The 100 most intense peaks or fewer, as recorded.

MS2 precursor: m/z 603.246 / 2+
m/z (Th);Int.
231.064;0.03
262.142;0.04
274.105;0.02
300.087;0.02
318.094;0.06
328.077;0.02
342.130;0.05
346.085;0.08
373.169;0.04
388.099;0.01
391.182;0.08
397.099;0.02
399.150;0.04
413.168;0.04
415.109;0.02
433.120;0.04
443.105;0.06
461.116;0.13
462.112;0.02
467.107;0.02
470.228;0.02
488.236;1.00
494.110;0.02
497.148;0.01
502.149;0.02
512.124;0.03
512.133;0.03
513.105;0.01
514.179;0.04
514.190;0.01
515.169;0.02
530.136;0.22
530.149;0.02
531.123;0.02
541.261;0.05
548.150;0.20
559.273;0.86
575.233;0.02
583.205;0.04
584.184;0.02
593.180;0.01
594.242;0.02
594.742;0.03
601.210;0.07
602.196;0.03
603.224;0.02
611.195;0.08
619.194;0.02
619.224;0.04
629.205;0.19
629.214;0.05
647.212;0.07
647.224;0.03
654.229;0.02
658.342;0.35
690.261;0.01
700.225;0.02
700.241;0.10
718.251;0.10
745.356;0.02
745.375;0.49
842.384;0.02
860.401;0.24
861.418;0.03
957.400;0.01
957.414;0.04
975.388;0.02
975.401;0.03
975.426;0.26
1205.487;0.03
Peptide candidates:
1) DDDDSVAPEDK - high, 99%
PTMs: none; Molecular formula: C47H72N12O25; Share of listed intensity explained: 84%; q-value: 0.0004; Protein match: Virion protein (A0A6M4B745); Residues: 79-89; Specificity: one end was not made by the enzyme
Fragment annotation: 231.064 b2; 262.142 y2; 318.094 a3; 328.077 b3-H2O; 342.130 internal PED; 346.085 b3; 373.169 y3-H2O; 391.182 y3; 413.168 internal APED; 433.120 a4; 443.105 b4-H2O; 461.116 b4; 470.228 y4-H2O; 488.236 y4; 530.136 b5-H2O; 541.261 y5-H2O; 548.150 b5; 559.273 y5; 594.242 parent-H2O++; 594.742 parent-NH3++; 619.224 a6; 629.205 b6-H2O; 647.212 b6; 658.342 y6; 690.261 a7; 700.241 b7-H2O; 718.251 b7; 745.375 y7; 842.384 y8-H2O; 860.401 y8; 957.414 y9-H2O; 975.426 y9; 1205.487 parent

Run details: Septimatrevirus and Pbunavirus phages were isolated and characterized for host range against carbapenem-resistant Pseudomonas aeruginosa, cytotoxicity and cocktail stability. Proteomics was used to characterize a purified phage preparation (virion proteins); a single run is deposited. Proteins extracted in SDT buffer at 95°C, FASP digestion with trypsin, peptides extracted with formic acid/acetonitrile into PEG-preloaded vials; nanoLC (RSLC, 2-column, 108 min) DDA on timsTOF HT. Digestion protease: trypsin. Recorded on timsTOF HT.